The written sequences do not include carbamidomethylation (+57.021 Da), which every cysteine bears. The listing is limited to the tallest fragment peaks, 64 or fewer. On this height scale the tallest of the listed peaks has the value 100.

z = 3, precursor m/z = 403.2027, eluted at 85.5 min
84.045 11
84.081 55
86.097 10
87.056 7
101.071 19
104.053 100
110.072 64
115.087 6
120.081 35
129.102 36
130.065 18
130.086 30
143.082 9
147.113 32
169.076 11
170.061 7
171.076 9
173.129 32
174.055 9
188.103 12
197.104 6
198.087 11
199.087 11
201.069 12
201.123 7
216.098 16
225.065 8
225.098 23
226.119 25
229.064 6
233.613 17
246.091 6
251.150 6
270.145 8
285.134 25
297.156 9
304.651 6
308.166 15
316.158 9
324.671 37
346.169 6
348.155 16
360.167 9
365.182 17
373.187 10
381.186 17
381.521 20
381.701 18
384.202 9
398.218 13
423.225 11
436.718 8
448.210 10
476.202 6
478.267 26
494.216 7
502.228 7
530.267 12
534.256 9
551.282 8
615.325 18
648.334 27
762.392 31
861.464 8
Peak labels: {"84.081": "K-NH3 immonium", "86.097": "L/I immonium", "87.056": "N immonium", "104.053": "M immonium", "110.072": "H immonium", "120.081": "F immonium", "129.102": "y1-H2O", "130.086": "y1-NH3", "147.113": "y1", "173.129": "internal TV-CO", "188.103": "internal NT-CO", "198.087": "internal NT-H2O", "201.123": "internal TV", "216.098": "internal NT", "229.064": "b2-NH3", "246.091": "b2", "251.150": "internal HI", "285.134": "internal FH", "308.166": "y4++", "348.155": "y2-NH3", "365.182": "y2", "373.187": "y5-NH3++", "381.701": "y5++", "384.202": "internal VFH", "398.218": "internal FHI", "478.267": "y3", "530.267": "y8-NH3++", "615.325": "y4", "762.392": "y5", "861.464": "y6"}
Best candidate: MNTVFHIW[+31.9898]K
P(correct): 0.90
Also possible: none
Modifications: dioxidation on W8 | Calculated monoisotopic mass: 1206.5856 Da | Error: +0.6 ppm | Bonds covered: 7 of 8 | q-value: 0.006 | Organism: Homo sapiens

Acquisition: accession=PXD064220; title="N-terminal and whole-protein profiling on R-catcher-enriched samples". The biological material was derived from Homo sapiens. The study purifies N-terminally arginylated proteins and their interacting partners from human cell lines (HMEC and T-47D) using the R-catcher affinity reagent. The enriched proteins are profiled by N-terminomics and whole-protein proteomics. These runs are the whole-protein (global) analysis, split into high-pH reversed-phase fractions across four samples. Experimental condition: material: cell line lysate, R-catcher-enriched proteins; treatment: R-catcher pull-down (N-terminal arginylation binder); extract: whole-protein tryptic digest, high-pH RPLC fractionated; fraction: high-pH fraction 10. Protein digestion was performed with trypsin. Setup: Q Exactive, HCD.